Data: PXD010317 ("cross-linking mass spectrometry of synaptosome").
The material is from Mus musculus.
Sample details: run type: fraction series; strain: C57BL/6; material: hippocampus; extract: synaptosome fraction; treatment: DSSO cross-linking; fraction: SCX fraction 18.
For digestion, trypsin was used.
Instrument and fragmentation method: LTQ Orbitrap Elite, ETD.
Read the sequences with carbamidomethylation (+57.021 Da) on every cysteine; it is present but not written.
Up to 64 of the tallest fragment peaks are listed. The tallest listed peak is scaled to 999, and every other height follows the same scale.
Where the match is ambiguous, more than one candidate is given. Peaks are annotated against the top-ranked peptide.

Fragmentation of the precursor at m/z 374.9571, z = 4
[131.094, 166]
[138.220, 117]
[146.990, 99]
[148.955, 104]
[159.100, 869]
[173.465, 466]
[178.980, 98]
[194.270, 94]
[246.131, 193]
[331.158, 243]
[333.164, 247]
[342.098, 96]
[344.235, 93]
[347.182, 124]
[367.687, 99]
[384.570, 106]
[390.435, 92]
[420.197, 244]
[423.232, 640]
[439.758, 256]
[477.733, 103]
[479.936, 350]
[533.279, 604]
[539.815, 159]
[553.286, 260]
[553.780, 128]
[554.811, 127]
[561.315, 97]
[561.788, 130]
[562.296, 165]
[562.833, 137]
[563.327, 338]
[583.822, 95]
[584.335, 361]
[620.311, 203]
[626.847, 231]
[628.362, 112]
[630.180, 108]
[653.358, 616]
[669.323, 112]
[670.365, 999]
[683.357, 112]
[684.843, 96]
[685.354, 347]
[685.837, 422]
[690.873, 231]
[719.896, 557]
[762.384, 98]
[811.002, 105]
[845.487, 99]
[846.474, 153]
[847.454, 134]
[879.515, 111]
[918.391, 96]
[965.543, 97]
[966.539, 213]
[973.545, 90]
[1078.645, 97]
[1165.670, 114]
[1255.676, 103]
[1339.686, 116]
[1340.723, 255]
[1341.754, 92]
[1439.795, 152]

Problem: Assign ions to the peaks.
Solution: [(159.10, "z1"), (246.13, "z2"), (331.16, "c3"), (333.16, "z3"), (420.20, "z4"), (423.23, "z8++"), (439.76, "c8++"), (533.28, "z5"), (539.82, "c10++"), (584.34, "z11++"), (620.31, "z6"), (626.85, "c12++"), (653.36, "c6"), (670.37, "c13++"), (965.54, "c9"), (1165.67, "c11")]

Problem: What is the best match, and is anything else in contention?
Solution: TDPKPPKPSLSSSR - 99%

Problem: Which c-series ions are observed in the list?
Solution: c3, c6, c8, c9, c10, c11, c12 and c13.

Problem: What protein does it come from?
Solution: Guanylate cyclase soluble subunit alpha-2 (Gucy1a2, F8VQK3), residues 699 to 712.

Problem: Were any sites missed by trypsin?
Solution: It has none.